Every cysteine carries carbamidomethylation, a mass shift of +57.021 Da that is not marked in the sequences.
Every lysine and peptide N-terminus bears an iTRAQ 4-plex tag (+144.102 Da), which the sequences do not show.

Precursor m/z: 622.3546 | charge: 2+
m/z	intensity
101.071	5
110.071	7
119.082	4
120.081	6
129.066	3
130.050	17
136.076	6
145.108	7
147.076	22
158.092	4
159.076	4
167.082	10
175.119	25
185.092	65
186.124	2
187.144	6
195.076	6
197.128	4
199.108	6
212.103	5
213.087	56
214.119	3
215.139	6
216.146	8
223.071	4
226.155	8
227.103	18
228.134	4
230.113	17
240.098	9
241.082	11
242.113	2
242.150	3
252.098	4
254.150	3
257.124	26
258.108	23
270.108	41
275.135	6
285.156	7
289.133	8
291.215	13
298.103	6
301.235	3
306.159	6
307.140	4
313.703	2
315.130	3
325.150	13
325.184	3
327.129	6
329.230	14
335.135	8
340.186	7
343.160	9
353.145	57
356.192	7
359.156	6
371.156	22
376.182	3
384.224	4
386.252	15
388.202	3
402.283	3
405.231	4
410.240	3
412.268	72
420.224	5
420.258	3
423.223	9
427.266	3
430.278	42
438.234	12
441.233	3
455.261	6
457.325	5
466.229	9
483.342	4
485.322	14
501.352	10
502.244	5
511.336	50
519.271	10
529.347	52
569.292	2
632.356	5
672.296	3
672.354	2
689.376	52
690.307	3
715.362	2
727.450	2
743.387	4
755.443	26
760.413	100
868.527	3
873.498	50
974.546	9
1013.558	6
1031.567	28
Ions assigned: 101.071 = imm. Q; 129.066 = y1-H2O; 130.050 = y1-NH3; 145.108 = tag ion; 147.076 = y1; 216.146 = b1; 257.124 = y2-H2O; 258.108 = y2-NH3; 275.135 = y2; 301.235 = a2; 329.230 = b2; 340.186 = PEL internal; 359.156 = y3-NH3; 376.182 = y3; 402.283 = a3; 412.268 = b3-H2O; 430.278 = b3; 441.233 = PELT internal; 501.352 = a4; 511.336 = b4-H2O; 529.347 = b4; 569.292 = PELTQ internal; 715.362 = y6; 727.450 = a6; 755.443 = b6; 868.527 = b7
Candidates:
* ALTVPELTQQ (99%)
Molecular formula: C52[13C]3H94N13[15N]O18 | Error: +0.4 ppm | Share of listed intensity explained: 32% | Observed mass: 1242.695 Da | Order not shown by the fragments: P5-E6

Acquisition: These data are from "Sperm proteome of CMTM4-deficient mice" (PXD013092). Source organism: Mus musculus. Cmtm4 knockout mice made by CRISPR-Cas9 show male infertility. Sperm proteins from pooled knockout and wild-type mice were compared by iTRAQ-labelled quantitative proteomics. Sample conditions: material: sperm; itraq mix: Cmtm4 knockout and wild type. The proteins underwent trypsin digestion. Acquisition instrument: Q Exactive.